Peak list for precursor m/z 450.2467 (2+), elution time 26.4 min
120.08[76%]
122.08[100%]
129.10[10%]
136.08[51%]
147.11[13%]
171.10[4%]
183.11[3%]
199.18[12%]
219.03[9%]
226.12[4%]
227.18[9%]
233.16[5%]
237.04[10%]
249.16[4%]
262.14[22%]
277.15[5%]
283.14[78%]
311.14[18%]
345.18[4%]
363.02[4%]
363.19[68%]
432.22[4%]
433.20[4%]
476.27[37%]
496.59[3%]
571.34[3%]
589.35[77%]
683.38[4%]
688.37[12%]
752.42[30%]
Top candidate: FYLITDK, probability 99%
Modified residues: none
Precursor error: -1.3 ppm
Explained intensity: 76%
Backbone bonds with an ion: 6 of 6
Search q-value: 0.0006
Protein: Dynein heavy chain (SS50377_14661, V6LX80)
Protein positions: 2070-2076
Taxon: Spironucleus salmonicida
Precursor neutral mass: 898.479 Da
Explained peaks: 147.11 (y1), 262.14 (y2), 363.19 (y3), 476.27 (y4), 589.35 (y5), 752.42 (y6), 311.14 (b2), 129.10 (y1-H2O), 345.18 (y3-H2O), 571.34 (y5-H2O), 283.14 (a2), 199.18 (internal-LI-CO), 227.18 (internal-LI), 249.16 (internal-YL-CO), 277.15 (internal-YL), 120.08 (immonium F), 136.08 (immonium Y)

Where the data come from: Sample species: Spironucleus salmonicida. The protease used was trypsin. Data were collected on Orbitrap Fusion Lumos.